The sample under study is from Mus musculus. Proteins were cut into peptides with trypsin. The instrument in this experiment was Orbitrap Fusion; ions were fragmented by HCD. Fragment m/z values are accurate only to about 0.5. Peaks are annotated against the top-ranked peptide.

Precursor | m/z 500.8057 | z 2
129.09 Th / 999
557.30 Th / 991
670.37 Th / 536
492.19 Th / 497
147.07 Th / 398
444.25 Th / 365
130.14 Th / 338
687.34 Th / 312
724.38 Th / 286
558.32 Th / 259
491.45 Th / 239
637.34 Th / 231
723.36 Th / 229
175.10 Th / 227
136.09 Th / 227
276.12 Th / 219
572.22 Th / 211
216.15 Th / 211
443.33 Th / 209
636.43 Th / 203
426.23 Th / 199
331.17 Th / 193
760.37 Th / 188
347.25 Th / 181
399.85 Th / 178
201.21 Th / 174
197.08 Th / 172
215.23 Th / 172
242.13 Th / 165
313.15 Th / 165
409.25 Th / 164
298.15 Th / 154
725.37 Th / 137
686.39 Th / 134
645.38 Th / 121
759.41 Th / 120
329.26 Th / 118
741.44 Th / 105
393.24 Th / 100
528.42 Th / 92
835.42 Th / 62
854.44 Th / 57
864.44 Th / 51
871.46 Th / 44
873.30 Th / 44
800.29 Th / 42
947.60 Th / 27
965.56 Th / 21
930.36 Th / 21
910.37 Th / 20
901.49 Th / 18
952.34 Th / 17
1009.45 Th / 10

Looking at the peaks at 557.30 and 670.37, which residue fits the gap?
The match is leucine or isoleucine (L/I): gap 113.07, residue mass 113.08.

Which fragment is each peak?
147.07,y1
347.25,y3
557.30,y5
670.37,y6
399.85,y7(2+)
331.17,b3
444.25,b4
741.44,b7
854.44,b8
129.09,y1-H2O
242.13,y2-H2O
329.26,y3-H2O
313.15,b3-H2O
426.23,b4-H2O
636.43,b6-H2O
637.34,b6-NH3
723.36,b7-H2O
724.38,b7-NH3
175.10,a2
443.33,y8(2+) or y4-NH3
492.19,parent-H2O(2+)
558.32,y5 13C
725.37,b7-NH3 13C

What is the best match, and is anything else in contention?
  DSKIPISIK - fairly confident
  VKESLISPK - doubtful

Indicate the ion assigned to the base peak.
That peak, m/z 129.09, is y1-H2O: the last residue (K), charge 1+ after loss of water.